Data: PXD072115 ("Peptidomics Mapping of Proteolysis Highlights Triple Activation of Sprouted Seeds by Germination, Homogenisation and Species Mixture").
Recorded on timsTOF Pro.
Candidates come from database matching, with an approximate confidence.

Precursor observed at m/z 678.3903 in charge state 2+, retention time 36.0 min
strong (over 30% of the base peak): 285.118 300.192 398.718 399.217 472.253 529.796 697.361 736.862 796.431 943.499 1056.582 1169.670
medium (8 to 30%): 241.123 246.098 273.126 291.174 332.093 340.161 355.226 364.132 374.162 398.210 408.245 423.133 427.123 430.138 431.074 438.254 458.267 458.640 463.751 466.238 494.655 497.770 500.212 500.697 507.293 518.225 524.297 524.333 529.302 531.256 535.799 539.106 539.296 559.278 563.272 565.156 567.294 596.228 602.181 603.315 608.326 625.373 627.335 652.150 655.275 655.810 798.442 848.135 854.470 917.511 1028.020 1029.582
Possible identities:
- ARLSPGDVFIIPA (0.90)
Modified residues: none; Chemical formula: C63H102N16O17; Monoisotopic mass: 1354.7609 Da; Cleavages seen: 5 of 12; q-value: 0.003; Specificity: one end was not made by the enzyme; Order taken from the database: A1-D7, P12-A13
Fragment assignments:
300.192  y3
398.718  b8^2
472.253  b9^2
697.361  b7
796.431  b8
943.499  b9
1056.582  b10
1169.670  b11